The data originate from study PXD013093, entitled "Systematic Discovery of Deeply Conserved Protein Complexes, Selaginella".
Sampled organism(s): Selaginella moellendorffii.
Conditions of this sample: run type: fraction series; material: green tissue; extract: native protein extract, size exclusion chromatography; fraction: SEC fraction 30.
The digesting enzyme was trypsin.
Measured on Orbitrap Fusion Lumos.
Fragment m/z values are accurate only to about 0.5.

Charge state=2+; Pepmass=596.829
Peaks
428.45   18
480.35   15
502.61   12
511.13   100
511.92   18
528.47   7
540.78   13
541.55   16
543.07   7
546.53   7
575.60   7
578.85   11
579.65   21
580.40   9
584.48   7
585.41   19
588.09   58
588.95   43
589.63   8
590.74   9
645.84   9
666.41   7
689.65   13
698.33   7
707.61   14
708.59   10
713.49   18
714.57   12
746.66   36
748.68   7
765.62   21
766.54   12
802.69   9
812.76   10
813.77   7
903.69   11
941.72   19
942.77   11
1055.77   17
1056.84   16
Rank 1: HNEVWVPLAK
Match probability: 99%
Backbone bonds with an ion: 6 of 9
Measured neutral mass: 1191.643 Da
Stretches of unproven order: P7-K10
Annotated peaks: precursor-H2O(2+) (588.09) | b6 (765.62) | y8 (941.72) | y6 (713.49) | y4 (428.45) | y9 (1055.77) | b4 (480.35) | b6 isotope (766.54) | y8 isotope (942.77) | y7 (812.76) | b5 (666.41) | y9(2+) (528.47)